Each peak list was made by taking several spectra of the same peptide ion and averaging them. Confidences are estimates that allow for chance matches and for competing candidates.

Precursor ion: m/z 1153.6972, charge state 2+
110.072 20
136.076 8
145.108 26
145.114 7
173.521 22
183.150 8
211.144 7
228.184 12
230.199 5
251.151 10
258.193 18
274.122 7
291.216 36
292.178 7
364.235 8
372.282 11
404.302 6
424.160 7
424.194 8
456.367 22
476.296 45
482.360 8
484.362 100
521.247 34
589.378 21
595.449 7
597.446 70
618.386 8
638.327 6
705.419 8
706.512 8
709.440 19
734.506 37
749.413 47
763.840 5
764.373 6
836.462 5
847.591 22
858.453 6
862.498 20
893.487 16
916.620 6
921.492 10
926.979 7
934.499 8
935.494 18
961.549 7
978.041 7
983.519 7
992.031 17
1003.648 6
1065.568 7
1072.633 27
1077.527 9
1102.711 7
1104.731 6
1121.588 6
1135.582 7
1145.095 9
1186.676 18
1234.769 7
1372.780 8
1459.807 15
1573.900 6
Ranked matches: {"(itraq4)-LLIIHLSSVNPLIC(cam)IGQK(itraq4)": "99%"}
Mods: an iTRAQ 4-plex tag on the N-terminus, carbamidomethylation on C14 and an iTRAQ 4-plex tag on K18
Calculated mass: 2305.3799 Da
Peak assignments: y1+ at 291.216 | y3+ at 476.296 | y4+ at 589.378 | y5+ at 749.413 | y6+ at 862.498 | y8+ at 1072.633 | y9+ at 1186.676 | y11+ at 1372.780 | y12+ at 1459.807 | b1+ at 258.193 | b3+ at 484.362 | b4+ at 597.446 | b5+ at 734.506 | b6+ at 847.591 | b10+ at 1234.769 | b7-H2O+ at 916.620 | b8-H2O+ at 1003.648 | b9-H2O+ at 1102.711 | a1+ at 230.199 | a3+ at 456.367 | a5+ at 706.512 | internal-PL-CO at 183.150 | internal-PL at 211.144 | internal-IH at 251.151 | internal-IC(cam) at 274.122 | internal-IIH at 364.235 | immonium H at 110.072 | cleaved tag at 145.108

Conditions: Sample organism: Plasmodium falciparum. Fragment ions were generated by HCD.